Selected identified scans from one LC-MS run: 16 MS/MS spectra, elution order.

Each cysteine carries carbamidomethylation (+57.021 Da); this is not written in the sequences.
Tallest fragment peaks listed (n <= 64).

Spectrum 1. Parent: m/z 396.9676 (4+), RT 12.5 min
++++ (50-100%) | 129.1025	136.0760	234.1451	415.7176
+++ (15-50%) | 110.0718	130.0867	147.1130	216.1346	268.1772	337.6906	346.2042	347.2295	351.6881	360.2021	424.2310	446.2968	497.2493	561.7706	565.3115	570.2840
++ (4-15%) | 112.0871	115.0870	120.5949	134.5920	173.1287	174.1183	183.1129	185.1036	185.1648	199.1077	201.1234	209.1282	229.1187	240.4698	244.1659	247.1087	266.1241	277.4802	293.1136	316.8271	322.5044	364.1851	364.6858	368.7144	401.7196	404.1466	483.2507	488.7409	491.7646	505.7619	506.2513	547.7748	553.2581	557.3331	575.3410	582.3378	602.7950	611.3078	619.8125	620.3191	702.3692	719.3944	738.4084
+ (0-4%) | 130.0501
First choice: KRPAEHQYEVISK
Posterior probability: 99%
Peak annotations:
y2: 234.1451
Y immonium: 136.0760
b7-NH3(2+): 415.7176
y1-H2O: 129.1025
y1: 147.1130
y3: 347.2295
b9-NH3(2+): 561.7706
b6(2+): 360.2021
H immonium: 110.0718
y1-NH3: 130.0867
b8-NH3(2+): 497.2493
b7(2+): 424.2310
b9(2+): 570.2840
y2-H2O: 216.1346
b2-NH3: 268.1772
y4: 446.2968
b6-NH3(2+): 351.6881
b5-NH3: 565.3115
b6-NH3: 702.3692
y5: 575.3410
b8(2+): 505.7619
b10-NH3(2+): 611.3078
int(IS): 201.1234
b10(2+)+i: 620.3191
int(YE): 293.1136
b6: 719.3944
b10(2+): 619.8125
int(IS-H2O): 183.1129
b6(3+): 240.4698
y5-H2O: 557.3331
b2-NH3(2+): 134.5920
y6: 738.4084
b5: 582.3378
int(EV): 229.1187
R-NH3 immonium: 112.0871
int(IS-CO): 173.1287
int(HQ): 266.1241
y3(2+): 174.1183

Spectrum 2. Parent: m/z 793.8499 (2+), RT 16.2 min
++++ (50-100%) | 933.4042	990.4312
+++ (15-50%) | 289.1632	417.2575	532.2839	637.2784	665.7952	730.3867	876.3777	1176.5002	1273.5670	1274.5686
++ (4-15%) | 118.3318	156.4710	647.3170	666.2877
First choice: AGQGPWGGGGDDDKGGR
Posterior probability: 99%
Peak annotations:
y11: 990.4312
y10: 933.4042
y4: 417.2575
y3: 289.1632
y13(2+): 637.2784
y14(2+): 665.7952
y13+i: 1274.5686
y12: 1176.5002
y9: 876.3777
y5: 532.2839
y13: 1273.5670
y6: 647.3170

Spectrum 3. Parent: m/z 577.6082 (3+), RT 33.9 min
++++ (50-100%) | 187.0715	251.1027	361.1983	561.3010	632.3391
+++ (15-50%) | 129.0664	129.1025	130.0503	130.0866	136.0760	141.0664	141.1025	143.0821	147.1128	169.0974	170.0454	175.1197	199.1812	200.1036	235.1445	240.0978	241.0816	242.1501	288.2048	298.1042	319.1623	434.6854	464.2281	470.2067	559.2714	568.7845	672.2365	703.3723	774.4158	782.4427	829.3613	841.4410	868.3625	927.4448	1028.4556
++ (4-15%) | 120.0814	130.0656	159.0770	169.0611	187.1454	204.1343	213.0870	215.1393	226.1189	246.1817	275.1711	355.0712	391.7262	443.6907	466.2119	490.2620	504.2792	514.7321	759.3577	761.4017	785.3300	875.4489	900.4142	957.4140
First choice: SHTCGELTAAAAGSEIR
Posterior probability: 99%
Peak annotations:
y5: 561.3010
y6: 632.3391
y7: 703.3723
y1: 175.1197
y2: 288.2048
y8: 774.4158
b6: 672.2365
b9-H2O(2+): 470.2067
b8-H2O(2+): 434.6854
b8-H2O: 868.3625
int(AAG): 200.1036
b10: 1028.4556
b10(2+): 514.7321
b7: 785.3300
y4: 504.2792
b9: 957.4140
b8(2+): 443.6907

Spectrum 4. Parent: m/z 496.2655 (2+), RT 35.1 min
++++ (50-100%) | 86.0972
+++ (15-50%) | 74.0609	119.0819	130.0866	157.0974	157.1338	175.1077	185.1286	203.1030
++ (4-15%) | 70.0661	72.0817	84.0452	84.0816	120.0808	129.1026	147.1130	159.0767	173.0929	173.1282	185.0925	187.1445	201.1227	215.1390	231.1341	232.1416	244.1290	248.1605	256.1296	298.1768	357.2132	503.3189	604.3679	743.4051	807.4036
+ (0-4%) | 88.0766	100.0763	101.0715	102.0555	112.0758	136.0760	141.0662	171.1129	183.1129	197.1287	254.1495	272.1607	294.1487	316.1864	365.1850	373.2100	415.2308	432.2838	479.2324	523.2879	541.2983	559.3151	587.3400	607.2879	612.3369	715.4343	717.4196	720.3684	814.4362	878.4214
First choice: LASLQNAM(+15.99)K
Posterior probability: 99%
Peak annotations:
L/I immonium: 86.0972
y1-NH3: 130.0866
a2: 157.1338
b2: 185.1286
y1: 147.1130
K-NH3 immonium: 84.0816
y1-H2O: 129.1026
y7-CH4SO: 743.4051
y7: 807.4036
Q-NH3 immonium: 84.0452
Q immonium: 101.0715
b3-H2O: 254.1495
y2: 294.1487
y5: 607.2879
b3: 272.1607
y3: 365.1850
y4-CH4SO: 415.2308
y4: 479.2324
y6: 720.3684

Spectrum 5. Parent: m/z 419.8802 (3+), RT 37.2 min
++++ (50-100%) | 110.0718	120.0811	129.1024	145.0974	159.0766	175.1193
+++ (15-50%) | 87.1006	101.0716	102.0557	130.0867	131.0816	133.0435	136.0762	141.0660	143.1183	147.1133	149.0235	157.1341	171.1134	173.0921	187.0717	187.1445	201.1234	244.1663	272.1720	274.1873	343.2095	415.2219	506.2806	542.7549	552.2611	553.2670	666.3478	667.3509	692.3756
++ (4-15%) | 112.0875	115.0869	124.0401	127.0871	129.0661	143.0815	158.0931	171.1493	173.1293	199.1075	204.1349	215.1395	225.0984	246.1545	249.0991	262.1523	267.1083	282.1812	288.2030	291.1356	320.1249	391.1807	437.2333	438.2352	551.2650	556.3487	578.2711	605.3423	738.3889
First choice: GEIEHSVSMLR
Posterior probability: 99%
Peak annotations:
H immonium: 110.0718
y1: 175.1193
a2: 159.0766
E immonium: 102.0557
y4: 506.2806
y7(2+): 415.2219
y6: 692.3756
b2: 187.0717
R-NH3 immonium: 112.0875
y2: 288.2030
y5: 605.3423
y1-NH3: 158.0931

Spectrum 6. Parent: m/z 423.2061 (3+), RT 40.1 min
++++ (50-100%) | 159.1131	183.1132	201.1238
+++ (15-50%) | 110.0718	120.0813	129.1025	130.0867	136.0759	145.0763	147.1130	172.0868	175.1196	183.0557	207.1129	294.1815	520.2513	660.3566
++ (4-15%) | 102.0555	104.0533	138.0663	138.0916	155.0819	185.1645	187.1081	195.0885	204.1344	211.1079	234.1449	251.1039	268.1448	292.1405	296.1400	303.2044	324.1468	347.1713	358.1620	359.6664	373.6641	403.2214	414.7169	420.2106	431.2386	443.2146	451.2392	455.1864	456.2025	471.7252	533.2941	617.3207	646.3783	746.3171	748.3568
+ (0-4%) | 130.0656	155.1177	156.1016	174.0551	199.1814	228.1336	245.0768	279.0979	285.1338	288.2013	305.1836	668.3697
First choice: EVPGHMWHFK
Posterior probability: 99%
Peak annotations:
a2: 201.1238
H immonium: 110.0718
y1-H2O: 129.1025
y1: 147.1130
F immonium: 120.0813
b5: 520.2513
y1-NH3: 130.0867
y2: 294.1815
y6(2+): 443.2146
y7(2+): 471.7252
y3: 431.2386
int(PGH): 292.1405
a1: 102.0555
y5: 748.3568
b2-H2O: 211.1079
y8(3+): 347.1713
y4: 617.3207
int(HMW): 455.1864
int(PGHMWH): 746.3171
M immonium: 104.0533

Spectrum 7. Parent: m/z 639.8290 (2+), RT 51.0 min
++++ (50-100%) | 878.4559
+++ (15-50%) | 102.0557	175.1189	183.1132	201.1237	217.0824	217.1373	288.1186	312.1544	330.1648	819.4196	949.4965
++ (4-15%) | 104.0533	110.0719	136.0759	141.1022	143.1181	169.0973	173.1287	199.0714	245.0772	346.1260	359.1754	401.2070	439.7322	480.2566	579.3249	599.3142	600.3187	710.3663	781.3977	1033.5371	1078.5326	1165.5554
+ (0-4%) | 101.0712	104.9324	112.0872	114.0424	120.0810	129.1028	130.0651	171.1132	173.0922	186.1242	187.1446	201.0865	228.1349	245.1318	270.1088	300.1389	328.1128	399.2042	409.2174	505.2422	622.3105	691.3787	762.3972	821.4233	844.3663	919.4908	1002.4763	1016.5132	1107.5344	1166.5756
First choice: ISEAPAMVAAYR
Posterior probability: 99%
Peak annotations:
y8: 878.4559
b3-H2O: 312.1544
int(SEA): 288.1186
b2: 201.1237
E immonium: 102.0557
b2-H2O: 183.1132
y1: 175.1189
y9: 949.4965
int(SE): 217.0824
b3: 330.1648
y5: 579.3249
int(AP): 169.0973
y8(2+): 439.7322
int(VA-CO): 143.1181
a2: 173.1287
y7: 781.3977
y4: 480.2566
y11: 1165.5554
y10: 1078.5326
y6: 710.3663
int(SE-H2O): 199.0714
int(AP-CO): 141.1022
M immonium: 104.0533
b4: 401.2070
Y immonium: 136.0759
int(VA): 171.1132
int(PAM): 300.1389
int(EA): 201.0865
int(EA-CO): 173.0922
R-NH3 immonium: 112.0872
int(PAMV): 399.2042
int(SEA-H2O): 270.1088
y3: 409.2174

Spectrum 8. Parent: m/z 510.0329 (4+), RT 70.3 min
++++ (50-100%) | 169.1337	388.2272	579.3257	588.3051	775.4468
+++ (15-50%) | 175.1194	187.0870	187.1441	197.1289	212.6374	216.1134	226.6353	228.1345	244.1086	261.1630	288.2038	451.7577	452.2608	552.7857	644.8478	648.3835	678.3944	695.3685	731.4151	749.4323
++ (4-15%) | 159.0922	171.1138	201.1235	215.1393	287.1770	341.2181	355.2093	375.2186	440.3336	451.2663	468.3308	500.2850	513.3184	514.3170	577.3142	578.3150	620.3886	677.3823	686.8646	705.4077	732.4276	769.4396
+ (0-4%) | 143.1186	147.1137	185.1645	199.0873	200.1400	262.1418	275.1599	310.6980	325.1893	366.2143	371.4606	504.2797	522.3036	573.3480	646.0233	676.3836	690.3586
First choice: TPRPPVTIASDTLDRLER
Posterior probability: 99%
Peak annotations:
y10(2+): 588.3051
y1: 175.1194
y9(2+): 552.7857
y11(2+): 644.8478
y12(2+): 695.3685
b4(2+): 226.6353
b4: 452.2608
y7(2+): 451.7577
b6: 648.3835
b7: 749.4323
b7-H2O: 731.4151
b3: 355.2093
y4(2+): 287.1770
a6: 620.3886
y12-NH3(2+): 686.8646
b7(2+): 375.2186
a2: 171.1138
b5(2+): 275.1599
y17(3+): 646.0233
y4: 573.3480
b7-H2O(2+): 366.2143

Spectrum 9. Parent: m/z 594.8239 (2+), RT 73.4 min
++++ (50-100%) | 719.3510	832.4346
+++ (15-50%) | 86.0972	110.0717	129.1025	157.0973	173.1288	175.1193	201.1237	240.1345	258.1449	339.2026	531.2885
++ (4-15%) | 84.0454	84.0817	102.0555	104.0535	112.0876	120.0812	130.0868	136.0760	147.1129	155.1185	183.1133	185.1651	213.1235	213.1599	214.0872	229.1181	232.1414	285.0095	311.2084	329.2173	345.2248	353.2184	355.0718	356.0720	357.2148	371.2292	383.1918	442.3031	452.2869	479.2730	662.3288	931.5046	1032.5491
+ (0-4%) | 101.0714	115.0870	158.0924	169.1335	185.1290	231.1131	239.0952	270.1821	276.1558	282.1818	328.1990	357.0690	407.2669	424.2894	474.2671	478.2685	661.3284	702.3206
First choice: GVTVLGMGELGR
Posterior probability: 99%
Peak annotations:
y7: 719.3510
y8: 832.4346
b3-H2O: 240.1345
L/I immonium: 86.0972
int(VT): 201.1237
b3: 258.1449
a2: 129.1025
b4-H2O: 339.2026
int(VT-CO): 173.1288
y5: 531.2885
b2: 157.0973
y1: 175.1193
y6: 662.3288
b4: 357.2148
y3: 345.2248
y9: 931.5046
M immonium: 104.0535
y10: 1032.5491
E immonium: 102.0555
y2: 232.1414
int(VL-CO): 185.1651
int(VT-H2O): 183.1133
b5-H2O: 452.2869
int(VL): 213.1599
int(TVLG): 371.2292
a4: 329.2173
E-H2O immonium: 84.0454
R-NH3 immonium: 112.0876
int(VLG): 270.1821
y3-NH3: 328.1990
y4: 474.2671
y7-NH3: 702.3206
y1-NH3: 158.0924

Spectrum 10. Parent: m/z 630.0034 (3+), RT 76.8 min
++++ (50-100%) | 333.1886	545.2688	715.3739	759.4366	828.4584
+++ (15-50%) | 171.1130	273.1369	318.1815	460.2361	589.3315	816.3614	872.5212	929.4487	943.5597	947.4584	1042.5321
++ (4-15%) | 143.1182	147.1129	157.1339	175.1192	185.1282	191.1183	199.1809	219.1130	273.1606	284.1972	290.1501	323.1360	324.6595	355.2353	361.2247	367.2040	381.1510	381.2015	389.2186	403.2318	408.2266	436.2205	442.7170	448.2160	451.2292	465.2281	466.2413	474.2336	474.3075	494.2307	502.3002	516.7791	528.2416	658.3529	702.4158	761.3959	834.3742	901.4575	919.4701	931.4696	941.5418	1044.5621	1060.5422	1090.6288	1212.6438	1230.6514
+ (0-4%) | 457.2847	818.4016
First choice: EGPGLEHNIIIGLPDGTR
Posterior probability: 99%
Peak annotations:
y5: 545.2688
y7: 715.3739
y8: 828.4584
y3: 333.1886
b9-H2O: 929.4487
y5(2+): 273.1369
b8-H2O: 816.3614
b9: 947.4584
b10-H2O: 1042.5321
b10: 1060.5422
y9: 941.5418
y4: 448.2160
b9(2+): 474.2336
y6: 658.3529
y1: 175.1192
b8: 834.3742
b4-H2O: 323.1360
y5-NH3: 528.2416
int(IIG): 284.1972
b12: 1230.6514
b5-H2O: 436.2205
b12-H2O: 1212.6438
int(EHN): 381.1510
b9-H2O(2+): 465.2281
a9: 919.4701
Apparently also in the isolation window: VAFALGLSGAQVK, charge 2, m/z 630.87; its peaks: y1 147.1129, b2 171.1130, b3 318.1815, b4 389.2186, b5 502.3002, y6 589.3315, y7 702.4158, b8 759.4366, y9 872.5212, y10 943.5597, y11 1090.6288

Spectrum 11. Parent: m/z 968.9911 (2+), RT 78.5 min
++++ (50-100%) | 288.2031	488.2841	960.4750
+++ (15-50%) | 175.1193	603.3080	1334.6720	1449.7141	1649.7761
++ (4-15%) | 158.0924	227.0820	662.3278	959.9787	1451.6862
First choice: RVISPFVGESFDDAELR
Posterior probability: 90%
Peak annotations:
y2: 288.2031
y4: 488.2841
prec-NH3(2+): 960.4750
y1: 175.1193
y5: 603.3080
b13: 1449.7141
b12: 1334.6720
b15: 1649.7761
prec-H2O(2+): 959.9787
y1-NH3: 158.0924

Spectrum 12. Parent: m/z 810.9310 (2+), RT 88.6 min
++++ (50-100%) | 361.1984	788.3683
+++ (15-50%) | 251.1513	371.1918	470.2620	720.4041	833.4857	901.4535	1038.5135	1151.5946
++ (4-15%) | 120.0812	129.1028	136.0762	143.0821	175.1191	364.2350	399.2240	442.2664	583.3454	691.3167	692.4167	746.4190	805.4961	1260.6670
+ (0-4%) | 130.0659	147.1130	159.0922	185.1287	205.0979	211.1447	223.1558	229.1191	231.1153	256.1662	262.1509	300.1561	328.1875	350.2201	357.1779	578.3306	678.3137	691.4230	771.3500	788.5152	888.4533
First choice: AALDVLHLPGGTDWR
Posterior probability: 99%
Peak annotations:
y7: 788.3683
y2: 361.1984
y9: 1038.5135
b7: 720.4041
y8: 901.4535
b8: 833.4857
b4: 371.1918
b5: 470.2620
int(LH): 251.1513
y10: 1151.5946
y1: 175.1191
b6: 583.3454
a5: 442.2664
b2: 143.0821
int(ALDV): 399.2240
a8: 805.4961
int(LHL): 364.2350
b13: 1260.6670
y6: 691.3167
int(LH-CO): 223.1558
int(ALD): 300.1561
b3: 256.1662
int(LDV): 328.1875
W immonium: 159.0922
y7-NH3: 771.3500
int(LD): 229.1191
int(AL): 185.1287
int(VLH): 350.2201
int(LP): 211.1447

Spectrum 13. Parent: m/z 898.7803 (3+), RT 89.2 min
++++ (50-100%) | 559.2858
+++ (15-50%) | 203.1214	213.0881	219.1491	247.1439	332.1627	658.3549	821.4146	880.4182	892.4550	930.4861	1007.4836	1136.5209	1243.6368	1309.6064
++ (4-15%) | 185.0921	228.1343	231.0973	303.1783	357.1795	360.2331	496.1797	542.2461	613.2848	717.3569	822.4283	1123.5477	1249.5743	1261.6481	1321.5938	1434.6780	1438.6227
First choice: MVTPPHAPVPFSPSLEDAYVPSAER
Posterior probability: 90%
Peak annotations:
y5: 559.2858
y9: 1007.4836
b9: 930.4861
y7: 821.4146
y6: 658.3549
y8: 892.4550
a2: 203.1214
y10: 1136.5209
b12-H2O: 1243.6368
b3: 332.1627
y13(2+): 717.3569
b12: 1261.6481
y5-NH3: 542.2461
int(PSLEDA): 613.2848
int(SP): 185.0921

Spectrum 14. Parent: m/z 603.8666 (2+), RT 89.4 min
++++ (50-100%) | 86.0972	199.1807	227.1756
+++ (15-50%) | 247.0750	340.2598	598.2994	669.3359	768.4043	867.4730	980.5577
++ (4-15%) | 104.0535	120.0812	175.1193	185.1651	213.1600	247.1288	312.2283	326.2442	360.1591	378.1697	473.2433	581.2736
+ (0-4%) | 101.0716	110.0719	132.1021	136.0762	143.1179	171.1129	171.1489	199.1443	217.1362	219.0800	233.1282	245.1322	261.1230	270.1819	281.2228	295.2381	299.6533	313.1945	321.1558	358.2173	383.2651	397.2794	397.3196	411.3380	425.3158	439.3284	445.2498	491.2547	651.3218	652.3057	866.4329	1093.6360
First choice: LLIVVAPYYR
Posterior probability: 99%
Peak annotations:
b2: 227.1756
L/I immonium: 86.0972
a2: 199.1807
y6: 768.4043
y7: 867.4730
y5: 669.3359
y8: 980.5577
y4: 598.2994
b3: 340.2598
int(IV-CO): 185.1651
int(IV): 213.1600
y1: 175.1193
int(LIV): 326.2442
int(IVV): 312.2283
y4-NH3: 581.2736
b4: 439.3284
Y immonium: 136.0762
int(VV): 199.1443
y2-NH3: 321.1558
int(LIVV): 425.3158
y5-NH3: 652.3057
int(PY): 261.1230
int(IVVA): 383.2651
int(VV-CO): 171.1489
int(VA-CO): 143.1179
int(VA): 171.1129
int(VVA): 270.1819
y9: 1093.6360
int(PY-CO): 233.1282

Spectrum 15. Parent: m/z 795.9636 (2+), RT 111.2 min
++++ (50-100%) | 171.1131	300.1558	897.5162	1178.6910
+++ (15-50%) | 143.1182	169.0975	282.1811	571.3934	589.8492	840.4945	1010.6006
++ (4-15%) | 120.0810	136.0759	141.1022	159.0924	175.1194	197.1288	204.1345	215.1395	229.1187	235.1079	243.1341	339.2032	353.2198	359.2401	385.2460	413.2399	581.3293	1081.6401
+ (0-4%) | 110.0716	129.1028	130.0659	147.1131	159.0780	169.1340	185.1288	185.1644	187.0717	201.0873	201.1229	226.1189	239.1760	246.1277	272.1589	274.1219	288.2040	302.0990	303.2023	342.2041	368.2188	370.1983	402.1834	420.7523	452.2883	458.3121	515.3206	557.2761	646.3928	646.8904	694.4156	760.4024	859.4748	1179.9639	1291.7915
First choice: AVELPALGPGDLVALR
Posterior probability: 99%
Peak annotations:
y12: 1178.6910
b2: 171.1131
b3: 300.1558
y9: 897.5162
a2: 143.1182
y8: 840.4945
int(PA): 169.0975
y12(2+): 589.8492
y10: 1010.6006
int(LPA): 282.1811
y5: 571.3934
y11: 1081.6401
y1: 175.1194
b4: 413.2399
b6: 581.3293
int(PA-CO): 141.1022
int(PALG): 339.2032
int(EL-CO): 215.1395
a4: 385.2460
int(EL): 243.1341
y3: 359.2401
int(VE): 229.1187
b7: 694.4156
int(VEL): 342.2041
y8(2+): 420.7523
y4: 458.3121
a3: 272.1589
y13(2+)+i: 646.8904
y2: 288.2040
int(VE-CO): 201.1229
int(AL): 185.1288
y13(2+): 646.3928

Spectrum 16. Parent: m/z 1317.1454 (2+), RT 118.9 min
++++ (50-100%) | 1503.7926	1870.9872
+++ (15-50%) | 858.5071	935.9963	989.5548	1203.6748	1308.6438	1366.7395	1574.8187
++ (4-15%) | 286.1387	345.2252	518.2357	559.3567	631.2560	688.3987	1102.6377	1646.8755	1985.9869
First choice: DLGMTMNPQAAHYTLMGIETLGLR
Posterior probability: 99%
Peak annotations:
y17: 1870.9872
y13: 1503.7926
y12: 1366.7395
y17(2+): 935.9963
y14: 1574.8187
y11: 1203.6748
y8: 858.5071
prec-NH3(2+): 1308.6438
y9: 989.5548
b6-H2O: 631.2560
b5: 518.2357
b3: 286.1387
y3: 345.2252
y5: 559.3567
y10: 1102.6377
y6: 688.3987

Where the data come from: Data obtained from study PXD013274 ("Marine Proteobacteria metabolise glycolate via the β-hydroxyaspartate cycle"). Sample organism: Paracoccus denitrificans PD1222. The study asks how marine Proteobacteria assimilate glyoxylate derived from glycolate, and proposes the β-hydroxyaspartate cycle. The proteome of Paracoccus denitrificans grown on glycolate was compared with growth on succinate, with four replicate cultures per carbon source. Experimental condition: strain: PD1222; material: cells; time: mid-exponential phase; extract: SDS lysate, tryptic peptides (SP3). The proteins were cleaved with trypsin. The instrument was Q Exactive.